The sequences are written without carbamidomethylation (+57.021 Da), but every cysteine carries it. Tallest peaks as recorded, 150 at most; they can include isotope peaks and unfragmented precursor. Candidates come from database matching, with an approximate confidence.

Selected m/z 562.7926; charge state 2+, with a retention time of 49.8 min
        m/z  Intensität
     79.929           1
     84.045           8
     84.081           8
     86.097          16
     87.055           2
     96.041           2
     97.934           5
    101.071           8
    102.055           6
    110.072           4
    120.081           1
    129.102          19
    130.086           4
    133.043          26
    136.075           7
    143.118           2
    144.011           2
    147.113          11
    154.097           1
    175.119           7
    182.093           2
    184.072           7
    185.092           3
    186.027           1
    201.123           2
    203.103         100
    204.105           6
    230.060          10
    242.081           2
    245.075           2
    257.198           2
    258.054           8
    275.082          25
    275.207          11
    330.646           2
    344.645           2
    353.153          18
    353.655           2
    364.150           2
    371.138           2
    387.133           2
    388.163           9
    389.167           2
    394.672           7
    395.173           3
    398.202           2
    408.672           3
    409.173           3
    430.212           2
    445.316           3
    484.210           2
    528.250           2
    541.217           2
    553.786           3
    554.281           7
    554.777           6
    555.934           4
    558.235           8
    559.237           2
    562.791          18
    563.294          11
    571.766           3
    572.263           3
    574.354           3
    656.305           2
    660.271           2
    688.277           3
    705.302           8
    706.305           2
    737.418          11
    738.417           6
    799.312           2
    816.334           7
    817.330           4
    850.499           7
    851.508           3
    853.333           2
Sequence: CNLYEAVKK, 99%
Formula: C49H81N13O15S
Monoisotopic mass: 1123.5696 Da
Precursor error: +0.9 ppm
Matched intensity: 47%
Protein: Uncharacterized protein (NEMVEDRAFT_v1g245153, A7SGM0)
Residues: 178-186
Order taken from the database: C1-N2, A6-V7
Assignments: {"84.045": "immonium E-H2O", "84.081": "immonium K-NH3", "86.097": "immonium L/I", "87.055": "immonium N", "102.055": "immonium E", "129.102": "y1-H2O", "130.086": "y1-NH3", "133.043": "a1", "136.075": "immonium Y", "147.113": "y1", "257.198": "y2-H2O", "258.054": "b2-NH3", "275.082": "b2", "275.207": "y2", "364.150": "int. YEA", "371.138": "b3-NH3", "388.163": "b3", "389.167": "b3 isotope", "445.316": "y4", "553.786": "precursor-H2O²⁺", "554.281": "precursor-NH3²⁺", "554.777": "precursor-NH3²⁺ isotope", "562.791": "precursor²⁺", "563.294": "precursor²⁺ isotope", "574.354": "y5", "737.418": "y6", "738.417": "y6 isotope", "850.499": "y7", "851.508": "y7 isotope"}

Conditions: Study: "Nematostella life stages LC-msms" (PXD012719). The sample analysed here came from Nematostella vectensis. The peptides result from digestion with trypsin. Acquired on Q Exactive with HCD.